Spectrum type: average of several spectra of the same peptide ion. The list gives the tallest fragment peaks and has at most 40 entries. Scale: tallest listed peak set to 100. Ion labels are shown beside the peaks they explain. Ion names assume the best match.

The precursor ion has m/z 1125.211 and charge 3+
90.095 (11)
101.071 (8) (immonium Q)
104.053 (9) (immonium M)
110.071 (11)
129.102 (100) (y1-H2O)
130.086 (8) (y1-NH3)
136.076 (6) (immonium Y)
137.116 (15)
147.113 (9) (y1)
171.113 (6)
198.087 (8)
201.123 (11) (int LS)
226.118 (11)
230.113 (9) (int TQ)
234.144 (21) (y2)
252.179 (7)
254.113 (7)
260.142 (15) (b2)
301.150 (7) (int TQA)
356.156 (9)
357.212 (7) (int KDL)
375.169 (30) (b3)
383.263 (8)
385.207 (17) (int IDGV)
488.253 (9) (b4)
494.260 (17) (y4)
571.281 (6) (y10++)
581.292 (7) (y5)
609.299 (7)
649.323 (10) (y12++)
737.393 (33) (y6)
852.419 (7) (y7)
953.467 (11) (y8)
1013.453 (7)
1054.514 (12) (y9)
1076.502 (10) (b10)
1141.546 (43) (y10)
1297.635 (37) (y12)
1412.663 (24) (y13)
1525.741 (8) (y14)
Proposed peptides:
#1 MKDLSSNTQALTGTNTGGAIDGVSTTDRSPYSK - very strong, 99%
Mods: none
Elemental formula: C138H229N41O55S
Monoisotopic mass: 3372.6103 Da
Source protein: Ferrienterobactin receptor (fepA, P05825)
Taxon: Escherichia coli

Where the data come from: Organism(s): Escherichia coli. Fragmented by HCD.